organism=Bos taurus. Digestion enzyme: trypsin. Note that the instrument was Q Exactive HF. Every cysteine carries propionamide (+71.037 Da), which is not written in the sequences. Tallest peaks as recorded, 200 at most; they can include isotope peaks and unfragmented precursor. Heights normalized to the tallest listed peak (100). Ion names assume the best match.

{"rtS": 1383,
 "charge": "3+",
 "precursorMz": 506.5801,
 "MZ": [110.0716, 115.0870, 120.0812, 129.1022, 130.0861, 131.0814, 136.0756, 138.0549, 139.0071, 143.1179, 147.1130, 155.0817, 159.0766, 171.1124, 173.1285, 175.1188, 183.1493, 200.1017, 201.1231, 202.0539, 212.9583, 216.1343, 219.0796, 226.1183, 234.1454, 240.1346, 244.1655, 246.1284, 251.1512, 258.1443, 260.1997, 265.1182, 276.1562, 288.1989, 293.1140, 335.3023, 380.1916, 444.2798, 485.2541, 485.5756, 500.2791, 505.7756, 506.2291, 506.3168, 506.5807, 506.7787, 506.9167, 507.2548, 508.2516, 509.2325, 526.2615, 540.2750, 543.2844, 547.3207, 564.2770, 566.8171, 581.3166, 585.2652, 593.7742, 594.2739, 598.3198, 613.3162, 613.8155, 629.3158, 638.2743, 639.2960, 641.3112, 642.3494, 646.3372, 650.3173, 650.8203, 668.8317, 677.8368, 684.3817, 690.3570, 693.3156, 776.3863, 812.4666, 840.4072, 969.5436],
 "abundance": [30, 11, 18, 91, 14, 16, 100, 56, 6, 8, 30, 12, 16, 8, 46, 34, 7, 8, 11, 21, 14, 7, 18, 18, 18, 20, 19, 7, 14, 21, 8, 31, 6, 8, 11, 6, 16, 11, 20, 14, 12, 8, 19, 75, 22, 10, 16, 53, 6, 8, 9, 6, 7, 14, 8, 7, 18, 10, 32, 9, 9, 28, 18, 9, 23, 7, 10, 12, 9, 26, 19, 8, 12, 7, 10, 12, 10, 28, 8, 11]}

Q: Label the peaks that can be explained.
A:
y1	175.1188
y2	288.1989
y4	564.2770
y5	693.3156
y6	840.4072
y9^2	613.3162
y10^2	677.8368
b2	293.1140
y4-CH4SO	500.2791
y9-CH4SO^2	581.3166
y10-H2O^2	668.8317
a2	265.1182
p^3	506.5807
Imm-F	120.0812
Imm-Y	136.0756
p^3 iso1	506.9167
y9^2 iso1	613.8155

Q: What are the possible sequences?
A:
- YEKEKFEEM(+15.99)IR: near certain, 99%

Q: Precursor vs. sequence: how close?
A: We calculate m/z 506.5817, so the error is -3.1 ppm.